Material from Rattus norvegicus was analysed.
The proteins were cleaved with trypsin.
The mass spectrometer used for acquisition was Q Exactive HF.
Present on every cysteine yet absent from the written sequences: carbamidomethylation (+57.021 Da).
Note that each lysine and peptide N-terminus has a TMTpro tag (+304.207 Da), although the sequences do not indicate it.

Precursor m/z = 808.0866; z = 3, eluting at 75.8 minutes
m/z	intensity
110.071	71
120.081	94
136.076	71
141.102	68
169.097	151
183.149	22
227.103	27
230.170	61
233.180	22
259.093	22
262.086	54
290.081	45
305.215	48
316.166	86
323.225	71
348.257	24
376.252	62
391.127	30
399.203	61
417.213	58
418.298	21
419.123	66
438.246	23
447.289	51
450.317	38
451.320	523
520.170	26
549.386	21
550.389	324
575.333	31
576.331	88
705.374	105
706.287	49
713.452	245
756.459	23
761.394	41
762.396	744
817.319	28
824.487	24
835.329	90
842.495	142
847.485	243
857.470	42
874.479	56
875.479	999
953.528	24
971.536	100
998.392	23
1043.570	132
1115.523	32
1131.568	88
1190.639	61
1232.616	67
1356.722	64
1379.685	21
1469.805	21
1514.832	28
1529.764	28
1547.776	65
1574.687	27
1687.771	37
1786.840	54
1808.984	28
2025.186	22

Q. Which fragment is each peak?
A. imm. F at 120.08, imm. Y at 136.08, internal-PA-28 at 141.10, internal-PA at 169.10, internal-EE at 259.09, internal-TC at 262.09, internal-CE at 290.08, tag ion at 305.22, internal-PAF at 316.17, a1 at 348.26, b1 at 376.25, internal-TCE at 391.13, internal-PAFT at 417.21, internal-CEE at 419.12, b2 at 447.29, y1 at 451.32, internal-TCEE at 520.17, y2 at 550.39, b3 at 576.33, b4 at 705.37, internal-PAFTCE at 706.29, y3 at 713.45, b5 at 762.40, y4-18 at 824.49, y4 at 842.50, a6 at 847.49, b6-18 at 857.47, b6 at 875.48, y5-18 at 953.53, y5 at 971.54, b8 at 1043.57, y6 at 1131.57, b9 at 1190.64, y7 at 1232.62, y8 at 1379.69, y10-18 at 1529.76, y10 at 1547.78

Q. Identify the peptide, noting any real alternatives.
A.
- AAEEGIPAFTCEEYVK [very strong]

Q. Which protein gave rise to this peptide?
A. DIS3 homolog, exosome endoribonuclease and 3'-5' exoribonuclease (Dis3, F7EPZ4), residues 252 to 267.

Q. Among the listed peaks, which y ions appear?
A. y1, y2, y3, y4, y5, y6, y7, y8 and y10.